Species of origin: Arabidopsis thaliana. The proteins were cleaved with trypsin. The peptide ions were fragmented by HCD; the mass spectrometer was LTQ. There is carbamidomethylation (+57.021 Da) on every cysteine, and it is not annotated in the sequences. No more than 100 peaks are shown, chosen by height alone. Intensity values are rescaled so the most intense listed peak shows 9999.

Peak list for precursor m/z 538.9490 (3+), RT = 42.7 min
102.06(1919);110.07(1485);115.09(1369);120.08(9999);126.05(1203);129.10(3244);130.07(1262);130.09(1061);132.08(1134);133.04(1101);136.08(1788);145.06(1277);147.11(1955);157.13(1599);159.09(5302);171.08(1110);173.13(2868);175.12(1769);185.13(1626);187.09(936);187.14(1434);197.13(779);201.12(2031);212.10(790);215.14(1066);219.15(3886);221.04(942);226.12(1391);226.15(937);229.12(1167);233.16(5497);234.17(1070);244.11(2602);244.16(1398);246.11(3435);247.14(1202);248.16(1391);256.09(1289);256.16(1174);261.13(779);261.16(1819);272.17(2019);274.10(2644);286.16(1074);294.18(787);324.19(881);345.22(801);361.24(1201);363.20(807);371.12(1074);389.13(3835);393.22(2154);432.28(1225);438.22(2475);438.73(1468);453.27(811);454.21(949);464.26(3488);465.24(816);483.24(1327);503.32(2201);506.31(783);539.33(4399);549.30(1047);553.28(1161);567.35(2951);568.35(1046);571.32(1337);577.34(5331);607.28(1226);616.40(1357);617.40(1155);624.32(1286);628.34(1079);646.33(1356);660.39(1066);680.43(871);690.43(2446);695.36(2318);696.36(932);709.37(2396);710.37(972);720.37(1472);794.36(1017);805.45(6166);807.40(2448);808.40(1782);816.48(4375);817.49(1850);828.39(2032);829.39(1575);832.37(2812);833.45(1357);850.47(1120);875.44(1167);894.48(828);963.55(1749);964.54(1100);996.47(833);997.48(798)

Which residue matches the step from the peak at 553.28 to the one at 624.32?
Gap of 71.04 observed, consistent with residue mass 71.04 for alanine (A).

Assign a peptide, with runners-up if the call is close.
HGVVLDGEIAAVCFK (confident, 99%)

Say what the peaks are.
mz,ion
120.08,imm(F)
129.10,y1-H2O
807.40,b8
695.36,y6
393.22,b4
147.11,y1
102.06,imm(E)
808.40,b8 isotope
110.07,imm(H)
624.32,y5
607.28,y5-NH3
553.28,y4
133.04,imm(C(cam))
130.09,y1-NH3
454.21,y3
696.36,y6 isotope
294.18,y2
506.31,b5
Likely also present: FVTHIDDPAIAALTK, charge 3, m/z 537.96; its peaks: b2 247.14, y2 248.16, y3 361.24, y4 432.28, y5 503.32, y6 616.40, b7 828.39, b9 996.47